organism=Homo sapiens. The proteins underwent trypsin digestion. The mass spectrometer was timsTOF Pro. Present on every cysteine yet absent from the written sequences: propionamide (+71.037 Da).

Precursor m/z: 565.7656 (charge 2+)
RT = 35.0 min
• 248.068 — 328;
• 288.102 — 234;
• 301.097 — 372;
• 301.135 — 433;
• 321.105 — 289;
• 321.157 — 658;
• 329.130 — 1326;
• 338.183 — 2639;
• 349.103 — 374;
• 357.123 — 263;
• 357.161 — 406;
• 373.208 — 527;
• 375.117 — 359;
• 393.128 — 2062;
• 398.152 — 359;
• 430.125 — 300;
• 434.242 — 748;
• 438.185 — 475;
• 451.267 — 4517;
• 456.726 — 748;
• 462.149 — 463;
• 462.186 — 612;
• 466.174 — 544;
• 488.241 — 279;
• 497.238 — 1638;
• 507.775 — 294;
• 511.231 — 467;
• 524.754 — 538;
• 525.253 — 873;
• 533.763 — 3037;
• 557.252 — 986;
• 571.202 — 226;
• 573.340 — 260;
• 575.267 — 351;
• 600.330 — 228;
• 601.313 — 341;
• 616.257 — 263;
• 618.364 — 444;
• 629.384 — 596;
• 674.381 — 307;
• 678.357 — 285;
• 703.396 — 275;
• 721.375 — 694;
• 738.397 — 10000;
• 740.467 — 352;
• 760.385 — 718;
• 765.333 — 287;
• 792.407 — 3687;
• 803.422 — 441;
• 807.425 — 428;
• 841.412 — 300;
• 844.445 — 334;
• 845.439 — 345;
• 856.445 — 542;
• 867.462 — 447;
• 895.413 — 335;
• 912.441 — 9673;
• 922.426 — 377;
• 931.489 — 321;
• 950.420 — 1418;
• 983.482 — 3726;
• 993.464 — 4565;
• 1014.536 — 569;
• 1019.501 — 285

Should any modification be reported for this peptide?
Yes. On the peptide: oxidation on M1.

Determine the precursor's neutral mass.
It is 1129.517 Da, since (m/z − 1.00728) × 2 gives that value.

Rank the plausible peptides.
M[Oxidation]ACCLLYR (confidence 0.99)

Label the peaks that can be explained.
internal CC-CO 321.105 | y2-NH3 321.157 | b3-CH4SO 329.130 | y2 338.183 | internal CC 349.103 | b3-H2O 375.117 | b3 393.128 | y3-NH3 434.242 | y3 451.267 | y6 2+ 456.726 | internal CCL 462.186 | precursor-CH4SO 2+ 533.763 | precursor-NH3 2+ 557.252 | internal CCLL 575.267 | b5-CH4SO 616.257 | y5-NH3 721.375 | y5 738.397 | y6-NH3 895.413 | y6 912.441 | y7 983.482

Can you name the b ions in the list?
b3.

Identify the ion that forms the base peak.
It is y5 at m/z 738.397: the last 5 residues (CLLYR), charge 1+.

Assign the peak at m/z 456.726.
m/z 456.726, ion y6 2+, the last 6 residues (CCLLYR), charge 2+.